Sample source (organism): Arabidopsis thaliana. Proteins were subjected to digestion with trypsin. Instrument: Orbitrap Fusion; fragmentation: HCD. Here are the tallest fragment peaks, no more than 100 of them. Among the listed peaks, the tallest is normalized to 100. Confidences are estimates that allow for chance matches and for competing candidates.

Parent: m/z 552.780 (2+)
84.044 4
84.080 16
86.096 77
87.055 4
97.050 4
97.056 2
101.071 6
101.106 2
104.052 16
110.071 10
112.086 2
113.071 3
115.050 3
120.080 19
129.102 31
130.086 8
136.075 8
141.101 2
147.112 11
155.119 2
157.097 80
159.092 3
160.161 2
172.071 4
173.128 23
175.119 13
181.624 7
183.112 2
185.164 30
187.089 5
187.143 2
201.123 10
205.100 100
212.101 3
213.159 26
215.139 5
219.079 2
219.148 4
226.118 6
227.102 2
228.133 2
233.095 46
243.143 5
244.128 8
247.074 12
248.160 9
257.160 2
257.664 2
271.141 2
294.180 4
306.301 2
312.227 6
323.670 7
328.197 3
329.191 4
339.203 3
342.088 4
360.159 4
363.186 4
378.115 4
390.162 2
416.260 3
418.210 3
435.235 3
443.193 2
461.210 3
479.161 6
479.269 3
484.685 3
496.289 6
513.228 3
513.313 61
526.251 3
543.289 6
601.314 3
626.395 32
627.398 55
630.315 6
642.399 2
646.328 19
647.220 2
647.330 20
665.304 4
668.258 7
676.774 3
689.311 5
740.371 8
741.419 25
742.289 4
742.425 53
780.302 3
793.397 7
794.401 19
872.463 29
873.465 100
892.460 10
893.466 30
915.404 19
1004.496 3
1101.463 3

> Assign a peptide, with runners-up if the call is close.
TMMDLPAGLR (99%)

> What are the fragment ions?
{"205.100": "a_2", "86.096": "imm(L/I)", "513.313": "y_5", "233.095": "b_2", "626.395": "y_6", "872.463": "y_8", "741.419": "y_7", "104.052": "imm(M)", "175.119": "y_1", "496.289": "y_5-17", "479.161": "b_4", "226.118": "int. PAG", "378.115": "int. MMD", "360.159": "int. MDL", "339.203": "int. LPAG", "416.260": "y_4", "328.197": "y_3-17", "257.160": "y_5(2+)", "112.086": "imm(R-17)"}
Probably mixed in: LVVFPNPYR, charge 2, m/z 552.81; its peaks: b_2 213.159, b_3 312.227, y_3 435.235, y_5 646.328, y_6 793.397, y_7 892.460